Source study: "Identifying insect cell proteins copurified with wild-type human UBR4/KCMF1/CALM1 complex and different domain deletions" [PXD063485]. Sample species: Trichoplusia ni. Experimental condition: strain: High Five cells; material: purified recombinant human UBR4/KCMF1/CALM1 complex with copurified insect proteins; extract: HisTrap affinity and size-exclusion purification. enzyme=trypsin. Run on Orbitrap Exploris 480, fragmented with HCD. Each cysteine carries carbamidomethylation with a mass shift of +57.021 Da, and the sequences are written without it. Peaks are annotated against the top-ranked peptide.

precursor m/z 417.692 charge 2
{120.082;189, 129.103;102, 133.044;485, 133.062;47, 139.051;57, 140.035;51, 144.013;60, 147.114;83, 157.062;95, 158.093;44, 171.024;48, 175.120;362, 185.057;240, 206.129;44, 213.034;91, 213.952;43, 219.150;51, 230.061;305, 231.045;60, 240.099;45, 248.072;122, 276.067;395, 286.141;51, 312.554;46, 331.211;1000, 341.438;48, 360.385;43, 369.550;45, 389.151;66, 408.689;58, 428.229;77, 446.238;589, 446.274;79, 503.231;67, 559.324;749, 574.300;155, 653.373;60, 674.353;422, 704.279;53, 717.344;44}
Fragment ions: 175.120 y1 | 331.211 y3 | 446.238 y4 | 559.324 y5 | 674.353 y6 | 276.067 b2 | 389.151 b3 | 158.093 y1-NH3 | 428.229 y4-H2O | 133.044 a1 | 248.072 a2 | 408.689 precursor-H2O++ | 286.141 internal LDG
Likeliest peptide: CDLDGVR [confident]
Modified residues: only the fixed ones | Cleavages seen: 5 of 6 | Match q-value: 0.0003 | Species: Trichoplusia ni | Measured neutral mass: 833.369 Da | Order taken from the database: G5-V6